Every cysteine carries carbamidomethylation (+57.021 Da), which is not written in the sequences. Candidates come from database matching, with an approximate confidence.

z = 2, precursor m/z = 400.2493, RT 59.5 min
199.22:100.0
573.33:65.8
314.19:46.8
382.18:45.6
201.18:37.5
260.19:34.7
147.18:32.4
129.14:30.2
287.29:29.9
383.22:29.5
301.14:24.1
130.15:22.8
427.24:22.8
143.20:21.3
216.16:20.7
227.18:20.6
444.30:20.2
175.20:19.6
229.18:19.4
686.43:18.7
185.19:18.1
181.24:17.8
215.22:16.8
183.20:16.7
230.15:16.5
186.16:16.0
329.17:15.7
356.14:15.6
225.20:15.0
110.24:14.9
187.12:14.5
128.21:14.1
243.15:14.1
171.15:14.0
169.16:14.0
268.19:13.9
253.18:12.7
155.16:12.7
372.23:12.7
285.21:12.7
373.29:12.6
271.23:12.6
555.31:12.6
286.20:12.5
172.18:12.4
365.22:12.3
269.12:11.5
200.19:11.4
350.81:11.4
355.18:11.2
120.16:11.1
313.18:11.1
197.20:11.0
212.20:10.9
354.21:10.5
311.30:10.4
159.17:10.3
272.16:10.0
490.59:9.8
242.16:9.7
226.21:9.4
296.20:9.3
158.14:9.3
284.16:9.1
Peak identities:
129.14 → y_1-H2O+
147.18 → y_1+
199.22 → a_2+
227.18 → b_2+
242.16 → y_2-H2O+
243.15 → y_2-NH3+
260.19 → y_2+
287.29 → y_5++
356.14 → b_3+
373.29 → y_3+
427.24 → b_4+
444.30 → y_4+
555.31 → y_5-H2O+
573.33 → y_5+
686.43 → y_6+
Interpretation: [Acetyl]-AIEALLK
Conf.: fairly confident, 85%
Elemental formula: C37H66N8O11 | Precursor error: -1.3 ppm | Share of listed intensity explained: 36% | Bonds covered: 6 of 6 | Source protein: Uncharacterized protein (SPN3US_0054, G5DEE7) | Location: 349-355 | Organism: Salmonella phage | Observed mass: 798.484 Da | Order taken from the database: none

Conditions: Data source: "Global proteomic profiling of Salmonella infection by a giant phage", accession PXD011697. The sample is from Salmonella phage SPN3US. Recorded for this sample: material: cells; medium: M9CA medium with glucose. Proteolysis was carried out with trypsin. Acquisition was done on Orbitrap Fusion Lumos. Low-resolution MS/MS; allow 0.5 m/z on fragment masses.